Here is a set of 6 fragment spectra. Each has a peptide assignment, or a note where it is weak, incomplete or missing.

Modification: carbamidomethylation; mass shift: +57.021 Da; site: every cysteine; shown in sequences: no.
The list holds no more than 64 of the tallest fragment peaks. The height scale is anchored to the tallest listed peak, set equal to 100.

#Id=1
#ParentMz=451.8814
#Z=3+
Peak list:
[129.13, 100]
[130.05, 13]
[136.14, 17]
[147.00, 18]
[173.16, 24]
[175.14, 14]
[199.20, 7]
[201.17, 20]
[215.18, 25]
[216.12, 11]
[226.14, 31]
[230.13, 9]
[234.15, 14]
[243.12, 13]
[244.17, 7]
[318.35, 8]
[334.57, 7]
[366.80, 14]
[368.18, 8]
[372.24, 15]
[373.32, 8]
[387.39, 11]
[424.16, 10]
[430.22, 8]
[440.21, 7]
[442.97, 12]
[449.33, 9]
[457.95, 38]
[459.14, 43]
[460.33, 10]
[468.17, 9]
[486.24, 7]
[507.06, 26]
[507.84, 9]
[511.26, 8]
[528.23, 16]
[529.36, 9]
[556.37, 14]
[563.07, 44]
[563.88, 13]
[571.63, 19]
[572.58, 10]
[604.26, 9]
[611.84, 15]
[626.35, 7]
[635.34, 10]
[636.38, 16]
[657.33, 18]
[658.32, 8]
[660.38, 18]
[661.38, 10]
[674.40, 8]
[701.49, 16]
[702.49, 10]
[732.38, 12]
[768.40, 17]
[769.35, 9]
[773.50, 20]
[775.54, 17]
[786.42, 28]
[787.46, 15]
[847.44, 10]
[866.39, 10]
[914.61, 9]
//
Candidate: IEVKEES(ph)PQSK
Confidence in the match: 0.99
Other contenders: n/a
Modifications: phosphorylation on S7
Monoisotopic mass: 1352.6225 Da
Species: Homo sapiens
Neutral mass: 1352.622 Da
Order taken from the database: I1-E2, V3-K4, P8-Q9
Peak identities: y1-H2O at 129.13, y4 at 459.14, y8-H3PO4^2 at 457.95, y1 at 147.00, y5-H3PO4 at 528.23, y2 at 234.15, y9^2 at 556.37, b2 at 243.12, y7^2 at 442.97, y4 M+1 at 460.33, b10^2 at 604.26, y5 at 626.35

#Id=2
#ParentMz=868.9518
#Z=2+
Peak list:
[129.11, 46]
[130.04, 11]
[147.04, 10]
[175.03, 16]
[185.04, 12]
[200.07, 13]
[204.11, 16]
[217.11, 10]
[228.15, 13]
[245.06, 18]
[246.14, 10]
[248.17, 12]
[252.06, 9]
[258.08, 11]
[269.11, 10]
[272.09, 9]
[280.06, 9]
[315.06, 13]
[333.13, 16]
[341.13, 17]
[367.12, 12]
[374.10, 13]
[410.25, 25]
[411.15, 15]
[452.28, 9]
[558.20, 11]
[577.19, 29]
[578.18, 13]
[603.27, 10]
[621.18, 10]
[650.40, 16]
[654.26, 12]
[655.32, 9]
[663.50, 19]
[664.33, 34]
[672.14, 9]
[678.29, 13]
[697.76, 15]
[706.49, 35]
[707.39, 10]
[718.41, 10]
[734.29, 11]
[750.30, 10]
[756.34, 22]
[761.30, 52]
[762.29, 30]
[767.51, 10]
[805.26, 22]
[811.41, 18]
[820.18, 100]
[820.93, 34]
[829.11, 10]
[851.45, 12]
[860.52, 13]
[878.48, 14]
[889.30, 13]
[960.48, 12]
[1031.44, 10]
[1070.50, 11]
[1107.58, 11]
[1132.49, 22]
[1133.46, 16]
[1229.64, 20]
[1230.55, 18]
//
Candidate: KVLS(ph)PTAAKPSPFEGK
Confidence in the match: 0.95
Other contenders: n/a
Modifications: phosphorylation on S4
Monoisotopic mass: 1735.8910 Da
Species: Homo sapiens
Neutral mass: 1735.889 Da
Order taken from the database: K1-V2, P12-F13
Peak identities: parent-H3PO4^2 at 820.18, y7 at 761.30, y1-H2O at 129.11, y14-H3PO4^2 or b6 at 706.49, y6 at 664.33, y7 M+1 at 762.29, y5 at 577.19, b4-H3PO4 at 410.25, y11 at 1132.49, y12 at 1229.64, y12 M+1 at 1230.55, b3 at 341.13, y11 M+1 at 1133.46, y2 at 204.11, y3 at 333.13, b9-H3PO4 at 878.48, a2 at 200.07, b2 at 228.15, y5 M+1 at 578.18, a6 at 678.29, y8 at 889.30, y9 at 960.48, y1 at 147.04, b14^2 at 767.51, b14-H3PO4^2 at 718.41, y10 at 1031.44

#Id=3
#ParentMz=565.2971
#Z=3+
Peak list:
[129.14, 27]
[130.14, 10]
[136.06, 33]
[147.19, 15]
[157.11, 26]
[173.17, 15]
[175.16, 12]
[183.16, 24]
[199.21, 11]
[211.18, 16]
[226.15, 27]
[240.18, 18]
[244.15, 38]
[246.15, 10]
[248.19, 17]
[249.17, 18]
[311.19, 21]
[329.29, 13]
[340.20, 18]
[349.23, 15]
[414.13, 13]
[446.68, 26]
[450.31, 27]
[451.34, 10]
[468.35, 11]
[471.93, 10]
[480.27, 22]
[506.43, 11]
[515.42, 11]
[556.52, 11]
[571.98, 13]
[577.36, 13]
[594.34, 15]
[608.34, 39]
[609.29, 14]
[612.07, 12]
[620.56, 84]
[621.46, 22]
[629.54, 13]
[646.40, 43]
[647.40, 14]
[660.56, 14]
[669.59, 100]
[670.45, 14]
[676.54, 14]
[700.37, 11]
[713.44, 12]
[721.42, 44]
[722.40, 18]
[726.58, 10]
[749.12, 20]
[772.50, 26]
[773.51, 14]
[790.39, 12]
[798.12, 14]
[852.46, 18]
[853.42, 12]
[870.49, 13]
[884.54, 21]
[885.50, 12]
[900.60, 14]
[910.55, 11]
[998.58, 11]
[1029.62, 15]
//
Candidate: VGSLPLEKGS(ph)PVTTTK
Confidence in the match: 0.99
Other contenders: n/a
Modifications: phosphorylation on S10
Monoisotopic mass: 1692.8699 Da
Species: Homo sapiens
Neutral mass: 1692.869 Da
Order taken from the database: P5-E7, G9-S10, P11-V12
Peak identities: y12^2 at 669.59, y12-H3PO4^2 or y11^2 at 620.56, y6 at 646.40, b3 at 244.15, y4 at 450.31, b3-H2O at 226.15, a2 or y1-H2O at 129.14, b2 at 157.11, y15-H3PO4^2 at 749.12, y2 at 248.19, y3 at 349.23, y1 at 147.19, y10-H3PO4 at 1029.62, y6 M+1 at 647.40, y15^2 at 798.12, a4 at 329.29, y8 at 870.49, y11-H3PO4^2 at 571.98, y3^2 at 175.16, y9 at 998.58, y10-H3PO4^2 at 515.42, y4 M+1 at 451.34

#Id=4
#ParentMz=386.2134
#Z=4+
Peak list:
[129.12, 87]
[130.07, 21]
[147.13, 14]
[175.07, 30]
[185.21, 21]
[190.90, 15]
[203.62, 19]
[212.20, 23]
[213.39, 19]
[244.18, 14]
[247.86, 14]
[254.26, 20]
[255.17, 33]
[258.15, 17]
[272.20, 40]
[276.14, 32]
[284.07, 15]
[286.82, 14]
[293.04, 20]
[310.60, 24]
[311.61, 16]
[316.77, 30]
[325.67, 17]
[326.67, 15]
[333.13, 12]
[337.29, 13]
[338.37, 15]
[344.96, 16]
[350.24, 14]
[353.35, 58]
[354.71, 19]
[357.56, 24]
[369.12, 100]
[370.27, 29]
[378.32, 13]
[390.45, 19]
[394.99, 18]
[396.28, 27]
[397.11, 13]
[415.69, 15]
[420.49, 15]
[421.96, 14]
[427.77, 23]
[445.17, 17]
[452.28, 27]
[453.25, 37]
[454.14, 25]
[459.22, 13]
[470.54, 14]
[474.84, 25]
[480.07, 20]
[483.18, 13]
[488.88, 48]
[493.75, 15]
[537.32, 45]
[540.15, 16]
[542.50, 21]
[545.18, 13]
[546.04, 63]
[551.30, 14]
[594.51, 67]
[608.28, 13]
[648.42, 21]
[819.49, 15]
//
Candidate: KKPNATRPVT(ph)PPR
Confidence in the match: 0.80
Other contenders: KKPNAT(ph)RPVTPPR (0.20)
Species: Homo sapiens
Neutral mass: 1540.824 Da
Peak identities for the leading candidate: y3 at 369.12, b2^2 at 129.12, y11-H3PO4^2 or y10^2 at 594.51, y10-H3PO4^2 at 546.04, y9-H3PO4^2 at 488.88, y2 at 272.20, y8-H3PO4^2 at 453.25, y1 at 175.07, y3 M+1 at 370.27, y5-H3PO4 at 551.30

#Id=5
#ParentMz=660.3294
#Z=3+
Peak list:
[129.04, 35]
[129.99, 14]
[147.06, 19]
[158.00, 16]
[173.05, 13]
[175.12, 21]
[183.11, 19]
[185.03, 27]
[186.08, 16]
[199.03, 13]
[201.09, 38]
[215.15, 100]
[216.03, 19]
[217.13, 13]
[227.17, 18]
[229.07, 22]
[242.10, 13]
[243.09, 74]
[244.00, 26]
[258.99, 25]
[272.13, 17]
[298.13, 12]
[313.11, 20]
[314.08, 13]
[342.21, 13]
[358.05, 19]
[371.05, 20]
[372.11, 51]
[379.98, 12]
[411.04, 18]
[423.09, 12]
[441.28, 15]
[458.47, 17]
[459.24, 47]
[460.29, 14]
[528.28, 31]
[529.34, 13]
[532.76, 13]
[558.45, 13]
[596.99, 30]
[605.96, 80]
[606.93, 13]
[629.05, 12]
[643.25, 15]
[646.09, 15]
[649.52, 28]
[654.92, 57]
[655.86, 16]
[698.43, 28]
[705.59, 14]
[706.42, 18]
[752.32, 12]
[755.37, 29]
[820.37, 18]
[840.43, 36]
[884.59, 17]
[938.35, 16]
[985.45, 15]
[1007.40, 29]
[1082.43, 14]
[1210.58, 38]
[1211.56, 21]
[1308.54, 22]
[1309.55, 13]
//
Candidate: IEEVLSPEGSPSKS(ph)PSKK
Confidence in the match: 0.95
Other contenders: n/a
Modifications: phosphorylation on S14
Monoisotopic mass: 1977.9660 Da
Species: Homo sapiens
Neutral mass: 1977.966 Da
Order taken from the database: I1-E2, V4-L5, P7-E8, G9-S10, P11-S14, P15-K17
Peak identities: a2 at 215.15, y12-H3PO4^2 or y11^2 at 605.96, b2 at 243.09, y12^2 at 654.92, b3 at 372.11, y4 at 459.24, y12-H3PO4 at 1210.58, y8-H3PO4 at 840.43, y1-H2O at 129.04, y5-H3PO4 at 528.28, y13^2 at 698.43, y13-H3PO4^2 at 649.52, y12 at 1308.54, y1 at 147.06, y17-H3PO4^2 at 884.59, y8 at 938.35, y4-H2O at 441.28, y4 M+1 at 460.29, y10 at 1082.43, y10-H2O^2 at 532.76, y12 M+1 at 1309.55, y5-H3PO4 M+1 at 529.34

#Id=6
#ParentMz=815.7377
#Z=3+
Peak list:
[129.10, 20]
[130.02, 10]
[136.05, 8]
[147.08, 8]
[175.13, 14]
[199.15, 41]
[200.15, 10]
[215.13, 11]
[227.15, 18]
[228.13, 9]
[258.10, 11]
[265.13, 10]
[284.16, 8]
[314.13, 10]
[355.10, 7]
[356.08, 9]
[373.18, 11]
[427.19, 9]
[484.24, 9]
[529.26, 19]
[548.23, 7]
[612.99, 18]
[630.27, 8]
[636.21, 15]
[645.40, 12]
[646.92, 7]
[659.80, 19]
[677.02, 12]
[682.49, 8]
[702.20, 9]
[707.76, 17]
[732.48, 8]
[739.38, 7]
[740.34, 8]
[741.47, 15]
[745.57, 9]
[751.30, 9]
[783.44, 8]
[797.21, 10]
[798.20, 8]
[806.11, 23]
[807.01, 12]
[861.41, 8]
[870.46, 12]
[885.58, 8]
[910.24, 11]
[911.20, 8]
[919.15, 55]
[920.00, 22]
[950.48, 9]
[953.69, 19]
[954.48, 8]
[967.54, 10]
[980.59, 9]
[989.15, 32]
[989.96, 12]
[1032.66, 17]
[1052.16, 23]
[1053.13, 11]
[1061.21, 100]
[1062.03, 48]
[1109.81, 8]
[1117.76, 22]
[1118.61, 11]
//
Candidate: ILGSAS(ph)PEEEQEKPILDRPTR
Confidence in the match: 0.98
Other contenders: n/a
Modifications: phosphorylation on S6
Monoisotopic mass: 2444.1948 Da
Species: Homo sapiens
Neutral mass: 2444.191 Da
Order taken from the database: S4-S6, P7-E8, P14-D17, P19-T20
Peak identities: y19-H3PO4^2 at 1061.21, y15^2 at 919.15, a2 at 199.15, y17-H3PO4^2 at 989.15, y13^2 at 806.11, y20-H3PO4^2 at 1117.76, y4 at 529.26, y16-H3PO4^2 at 953.69, y10^2 at 612.99, b2 at 227.15, y18-H3PO4^2 at 1032.66, y12^2 at 741.47, y1 at 175.13, y7 or y14^2 at 870.46, y11^2 at 677.02, b17-H3PO4^2 or y15-H2O^2 at 910.24, y3 at 373.18, y2-H2O at 258.10, y8 at 967.54, y4^2 at 265.13, y8^2 at 484.24, y3-NH3 at 356.08, b3 at 284.16, y12-H2O^2 at 732.48, y19^2 at 1109.81, y14-H2O^2 at 861.41, y9^2 at 548.23, y3-H2O at 355.10

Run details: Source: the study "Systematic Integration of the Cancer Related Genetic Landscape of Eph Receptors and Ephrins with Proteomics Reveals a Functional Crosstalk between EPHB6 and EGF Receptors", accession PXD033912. Derived from Homo sapiens. Instrument: Orbitrap Fusion. Fragment tolerance: 0.5 m/z.